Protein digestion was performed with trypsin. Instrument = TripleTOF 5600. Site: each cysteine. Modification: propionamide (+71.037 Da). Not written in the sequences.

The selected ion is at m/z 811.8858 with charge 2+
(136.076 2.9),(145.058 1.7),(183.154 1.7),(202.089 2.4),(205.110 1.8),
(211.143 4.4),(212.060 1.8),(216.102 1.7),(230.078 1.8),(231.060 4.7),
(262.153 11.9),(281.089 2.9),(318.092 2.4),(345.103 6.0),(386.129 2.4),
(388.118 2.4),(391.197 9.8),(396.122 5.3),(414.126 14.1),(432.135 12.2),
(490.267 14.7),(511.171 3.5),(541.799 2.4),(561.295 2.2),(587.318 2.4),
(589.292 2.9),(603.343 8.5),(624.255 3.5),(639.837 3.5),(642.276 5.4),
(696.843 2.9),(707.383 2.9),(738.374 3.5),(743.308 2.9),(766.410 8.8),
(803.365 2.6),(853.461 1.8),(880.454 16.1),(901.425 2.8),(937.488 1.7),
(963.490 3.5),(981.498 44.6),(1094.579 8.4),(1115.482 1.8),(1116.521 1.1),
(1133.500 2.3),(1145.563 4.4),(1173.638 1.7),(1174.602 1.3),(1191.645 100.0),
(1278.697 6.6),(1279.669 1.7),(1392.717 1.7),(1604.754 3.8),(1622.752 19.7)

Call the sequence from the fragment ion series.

The precursor m/z of 811.8858 at charge 2+ translates to a neutral mass of 1621.757 Da.

The y series is read from the C-terminus and starts from water plus a proton (19.018):
y2 262.153: +243.135 = a gap (could be D + K, or R + S, in either order)
y3 391.197: +129.044 = E
y4 490.267: +99.070 = V
y5 603.343: +113.076 = L/I
y6 766.410: +163.067 = Y
y7 880.454: +114.044 = N
y8 981.498: +101.044 = T
y9 1094.579: +113.081 = L/I
y10 1191.645: +97.066 = P
y? 1392.717: +201.072 = a gap (could be N + S, in either order)
MH+ exceeds the last y ion by 230.05, corresponding to possibly D + D

b series, N-terminal end first, starting from the mass of a proton (1.007):
b2 231.060: +230.053 = possibly D + D
b? 345.103: +114.043 = possibly N, or G + G
b? 432.135: +87.032 = S
b? 642.276: +210.141 = a gap (could be L/I + P, in either order)
b? 743.308: +101.032 = T
b? 1133.500: +390.192 = a gap of unknown composition

From these steps alone: [230.053 Da][114.043 Da]SPLTNYLVE[243.135 Da]. Read L as L or I.

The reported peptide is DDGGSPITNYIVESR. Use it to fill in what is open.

The gap of 230.053 is DD, calculated 230.054.
The gap of 114.043 is GG, calculated 114.043.
The gap of 243.135 is SR, calculated 243.133.
Total: 1621.758 Da calculated, 1621.757 Da from the precursor.

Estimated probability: 0.99
Peak assignments: y2 = 262.153, y3 = 391.197, y4 = 490.267, y5 = 603.343, y6 = 766.410, y7 = 880.454, y8 = 981.498, y9 = 1094.579, y10 = 1191.645, y11++ = 639.837, y13 = 1392.717, b2 = 231.060, b4 = 345.103, b5 = 432.135, b7 = 642.276, b8 = 743.308, b11 = 1133.500, y8-H2O = 963.490, y10-H2O = 1173.638, y10-NH3 = 1174.602, y10-H2O++ = 587.318, b5-H2O = 414.126, b6-H2O = 511.171, b7-H2O = 624.255, b11-H2O = 1115.482, prec-NH3++ = 803.365, internal PI = 211.143, internal DGG = 230.078, Imm-Y = 136.076